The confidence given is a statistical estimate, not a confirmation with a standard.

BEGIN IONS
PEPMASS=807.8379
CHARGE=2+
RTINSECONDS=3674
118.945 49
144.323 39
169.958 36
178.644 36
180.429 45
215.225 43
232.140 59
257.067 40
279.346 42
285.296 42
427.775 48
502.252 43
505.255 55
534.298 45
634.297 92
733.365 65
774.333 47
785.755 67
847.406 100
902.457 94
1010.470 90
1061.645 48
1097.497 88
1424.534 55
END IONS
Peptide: EDGTDSYNVEC(cam)LGR [high]
Formula: C64H99N19O28S
Calculated mass: 1613.6628 Da
Error: -0.9 ppm
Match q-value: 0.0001
Order not fixed by the main ion series: E1-D5, C11-L12, G13-R14
Fragment assignments:
232.140 → y2
505.255 → y4
634.297 → y5
733.365 → y6
847.406 → y7
1010.470 → y8
1097.497 → y9

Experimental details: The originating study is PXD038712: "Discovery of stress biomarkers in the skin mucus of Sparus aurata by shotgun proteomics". This one is from Sparus aurata. Conditions of this sample: material: skin mucus; treatment: hypoxia. Proteins were digested with trypsin. Tandem mass spectra were obtained on Q Exactive.